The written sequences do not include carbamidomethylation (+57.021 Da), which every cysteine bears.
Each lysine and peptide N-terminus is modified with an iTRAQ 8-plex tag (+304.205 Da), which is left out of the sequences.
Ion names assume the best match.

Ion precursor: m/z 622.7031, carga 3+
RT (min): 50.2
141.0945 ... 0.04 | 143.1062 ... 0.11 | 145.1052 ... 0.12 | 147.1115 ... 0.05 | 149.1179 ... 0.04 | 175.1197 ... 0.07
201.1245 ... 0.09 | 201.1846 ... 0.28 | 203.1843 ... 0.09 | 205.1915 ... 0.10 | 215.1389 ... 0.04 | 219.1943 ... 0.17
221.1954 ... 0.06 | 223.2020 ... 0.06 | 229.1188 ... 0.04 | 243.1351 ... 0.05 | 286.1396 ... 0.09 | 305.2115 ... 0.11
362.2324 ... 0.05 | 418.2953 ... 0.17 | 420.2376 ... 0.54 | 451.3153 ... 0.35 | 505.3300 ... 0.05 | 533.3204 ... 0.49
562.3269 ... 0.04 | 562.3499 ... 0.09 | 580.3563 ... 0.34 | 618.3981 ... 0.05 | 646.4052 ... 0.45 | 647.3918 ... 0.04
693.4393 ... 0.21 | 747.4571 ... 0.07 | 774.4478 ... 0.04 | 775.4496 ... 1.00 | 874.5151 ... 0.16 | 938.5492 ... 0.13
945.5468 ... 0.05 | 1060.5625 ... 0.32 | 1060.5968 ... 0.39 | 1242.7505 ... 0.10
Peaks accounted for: y(1) +K = 451.3153, y(2) +E = 580.3563, y(3) +L = 693.4393, b(1) +D = 420.2376, b(2) +L = 533.3204, b(3) +L = 646.4052, b(4) +E = 775.4496, b(5) +V = 874.5151, b(6) +A = 945.5468, y(2)-H2O = 562.3499, a(2) = 505.3300, int EV = 229.1188, int VAD = 286.1396, cleaved tag = 305.2115
Call: DLLEVADILEK
Conf.: 0.99
Molecular formula: C70[13C]14H144N18[15N]2O26 | Theoretical neutral mass: 1865.0971 Da | Error: -5.2 ppm | Measured neutral mass: 1865.087 Da | Order taken from the database: D7-I8

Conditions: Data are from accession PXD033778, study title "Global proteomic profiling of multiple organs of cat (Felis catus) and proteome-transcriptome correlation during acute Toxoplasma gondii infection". The origin of the sample is Felis catus. Protease for the digest: trypsin. Measurements were performed with TripleTOF 5600 as the instrument.